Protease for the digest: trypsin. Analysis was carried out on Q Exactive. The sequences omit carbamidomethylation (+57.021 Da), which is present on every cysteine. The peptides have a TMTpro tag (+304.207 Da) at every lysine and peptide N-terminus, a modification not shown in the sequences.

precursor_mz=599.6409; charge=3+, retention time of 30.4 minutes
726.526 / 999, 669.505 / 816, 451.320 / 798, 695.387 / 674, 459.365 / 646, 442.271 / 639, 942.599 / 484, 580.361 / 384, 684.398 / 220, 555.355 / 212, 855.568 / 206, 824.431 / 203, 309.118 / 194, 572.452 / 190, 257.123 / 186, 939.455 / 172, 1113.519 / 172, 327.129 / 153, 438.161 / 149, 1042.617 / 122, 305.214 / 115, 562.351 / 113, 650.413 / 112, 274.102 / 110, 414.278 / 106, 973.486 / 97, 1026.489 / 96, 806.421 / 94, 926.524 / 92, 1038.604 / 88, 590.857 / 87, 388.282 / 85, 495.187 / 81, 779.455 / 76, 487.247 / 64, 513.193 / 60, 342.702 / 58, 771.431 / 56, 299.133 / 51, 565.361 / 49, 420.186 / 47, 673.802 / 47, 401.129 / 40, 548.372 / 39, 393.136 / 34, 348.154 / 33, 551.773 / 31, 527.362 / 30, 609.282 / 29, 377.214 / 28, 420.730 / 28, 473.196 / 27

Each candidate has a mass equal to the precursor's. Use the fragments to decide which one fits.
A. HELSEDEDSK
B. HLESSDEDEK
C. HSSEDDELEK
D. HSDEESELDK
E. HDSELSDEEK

B; HLESSDEDEK. Matching b and y ions: 8 for A, 17 for B, 5 for C, 3 for D and 8 for E.

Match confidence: 99%
Marked peaks:
451.320	y1
580.361	y2
695.387	y3
824.431	y4
939.455	y5
1026.489	y6
1113.519	y7
442.271	b1
555.355	b2
684.398	b3
342.702	b3^2
771.431	b4
973.486	b6
487.247	b6^2
551.773	b7^2
609.282	b8^2
673.802	b9^2
562.351	y2-H2O
806.421	y4-H2O
377.214	b4-H2O^2
420.730	b5-H2O^2
414.278	a1
527.362	a2
305.214	whole tag